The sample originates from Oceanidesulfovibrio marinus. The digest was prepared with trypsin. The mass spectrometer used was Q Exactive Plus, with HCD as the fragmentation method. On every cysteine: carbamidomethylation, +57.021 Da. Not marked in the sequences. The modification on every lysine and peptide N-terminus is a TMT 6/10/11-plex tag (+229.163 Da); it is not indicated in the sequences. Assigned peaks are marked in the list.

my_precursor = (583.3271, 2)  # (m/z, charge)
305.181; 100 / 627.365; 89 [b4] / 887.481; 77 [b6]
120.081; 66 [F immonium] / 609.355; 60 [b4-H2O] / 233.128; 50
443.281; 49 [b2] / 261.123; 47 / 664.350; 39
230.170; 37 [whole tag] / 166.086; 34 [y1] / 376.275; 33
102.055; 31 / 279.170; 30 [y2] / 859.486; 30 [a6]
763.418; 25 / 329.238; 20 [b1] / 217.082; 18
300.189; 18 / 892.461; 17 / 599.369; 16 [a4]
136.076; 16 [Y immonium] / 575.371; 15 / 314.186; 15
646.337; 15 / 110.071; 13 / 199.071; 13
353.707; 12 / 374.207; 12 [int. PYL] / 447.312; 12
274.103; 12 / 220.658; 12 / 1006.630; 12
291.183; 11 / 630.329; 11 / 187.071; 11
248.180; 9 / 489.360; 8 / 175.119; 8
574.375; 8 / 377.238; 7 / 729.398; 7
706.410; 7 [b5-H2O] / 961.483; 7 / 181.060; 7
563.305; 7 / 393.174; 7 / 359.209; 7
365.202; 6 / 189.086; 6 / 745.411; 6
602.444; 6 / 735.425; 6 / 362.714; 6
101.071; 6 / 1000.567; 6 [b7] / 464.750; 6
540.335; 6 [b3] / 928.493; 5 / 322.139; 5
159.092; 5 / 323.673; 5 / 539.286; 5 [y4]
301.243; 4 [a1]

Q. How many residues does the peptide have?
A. The peptide has 8 residues.

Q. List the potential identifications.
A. VNPSPYLF
Estimated confidence: 99%

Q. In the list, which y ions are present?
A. y1, y2 and y4.

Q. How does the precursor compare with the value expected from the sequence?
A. Calculation gives m/z 583.3264, hence an error of +1.2 ppm.

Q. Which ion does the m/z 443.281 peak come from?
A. m/z 443.281 is assigned as b2, that is, the first 2 residues (VN), charge 1+.